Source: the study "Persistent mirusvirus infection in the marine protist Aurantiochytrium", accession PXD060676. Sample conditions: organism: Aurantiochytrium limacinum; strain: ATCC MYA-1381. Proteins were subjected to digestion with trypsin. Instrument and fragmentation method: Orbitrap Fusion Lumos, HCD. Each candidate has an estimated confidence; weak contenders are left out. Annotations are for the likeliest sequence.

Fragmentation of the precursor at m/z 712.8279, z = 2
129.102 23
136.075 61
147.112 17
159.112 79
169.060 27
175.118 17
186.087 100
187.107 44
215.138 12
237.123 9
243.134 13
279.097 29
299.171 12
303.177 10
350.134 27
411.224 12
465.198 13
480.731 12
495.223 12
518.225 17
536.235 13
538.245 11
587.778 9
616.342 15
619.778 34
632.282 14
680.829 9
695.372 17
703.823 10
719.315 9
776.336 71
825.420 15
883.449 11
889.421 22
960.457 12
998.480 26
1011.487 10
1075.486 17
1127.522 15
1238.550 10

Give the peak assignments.
147.112  y1
495.223  y4
632.282  y5
719.315  y6
776.336  y7
889.421  y8
960.457  y9
480.731  y9++
1075.486  y10
538.245  y10++
1238.550  y11
619.778  y11++
187.107  b2
465.198  b4
536.235  b5
129.102  y1-H2O
825.420  y8-CH4SO
1011.487  y10-CH4SO
587.778  y11-CH4SO++
518.225  b5-H2O
159.112  a2
680.829  prec-CH4SO++
703.823  prec-H2O++
279.097  int(YD)
350.134  int(YDA)
136.075  imm. Y

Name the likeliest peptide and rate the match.
SVYDALGSHM[Oxidation]SNK, 0.99

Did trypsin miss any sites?
There are none.